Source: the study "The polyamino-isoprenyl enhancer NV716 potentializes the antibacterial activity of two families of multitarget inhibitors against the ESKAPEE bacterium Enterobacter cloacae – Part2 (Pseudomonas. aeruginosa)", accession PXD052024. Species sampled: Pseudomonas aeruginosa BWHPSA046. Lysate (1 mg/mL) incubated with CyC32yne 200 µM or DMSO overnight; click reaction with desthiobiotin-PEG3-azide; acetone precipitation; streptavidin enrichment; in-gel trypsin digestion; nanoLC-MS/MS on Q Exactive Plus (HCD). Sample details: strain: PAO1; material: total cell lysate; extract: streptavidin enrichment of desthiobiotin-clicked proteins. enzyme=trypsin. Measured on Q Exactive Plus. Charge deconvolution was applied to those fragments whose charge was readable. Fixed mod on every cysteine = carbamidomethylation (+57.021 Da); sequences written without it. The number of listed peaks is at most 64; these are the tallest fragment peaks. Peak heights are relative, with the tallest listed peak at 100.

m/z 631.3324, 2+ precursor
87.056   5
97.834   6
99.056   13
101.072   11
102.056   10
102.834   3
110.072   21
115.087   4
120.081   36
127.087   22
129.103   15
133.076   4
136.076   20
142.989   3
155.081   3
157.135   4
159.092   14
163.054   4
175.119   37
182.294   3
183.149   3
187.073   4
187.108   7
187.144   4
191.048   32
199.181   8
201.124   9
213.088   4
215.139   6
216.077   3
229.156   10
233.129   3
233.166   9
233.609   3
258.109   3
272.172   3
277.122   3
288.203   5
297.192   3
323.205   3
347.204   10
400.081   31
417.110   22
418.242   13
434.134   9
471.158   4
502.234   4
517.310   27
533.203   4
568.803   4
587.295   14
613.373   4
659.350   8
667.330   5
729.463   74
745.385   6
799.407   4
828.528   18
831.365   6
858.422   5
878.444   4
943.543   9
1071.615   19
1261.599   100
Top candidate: (carb)-M(ox)QDVVIVAATR
Confidence: 90%
Theoretical neutral mass: 1260.6496 Da | Precursor mass error: +0.5 ppm | Share of listed intensity explained: 37% | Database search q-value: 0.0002 | Protein: Acetyl-CoA acetyltransferase (atoB, Q9I2A8) | Residues: 1-11 | Taxon: Pseudomonas aeruginosa
Peaks accounted for: y_1 at 175.119, y_3 at 347.204, y_4 at 418.242, y_5 at 517.310, y_7 at 729.463, y_8 at 828.528, y_10 at 1071.615, b_1 at 191.048, b_3 at 434.134, b_4 at 533.203, y_6-NH3 at 613.373, b_3-NH3 at 417.110, a_1 at 163.054, Q immonium at 101.072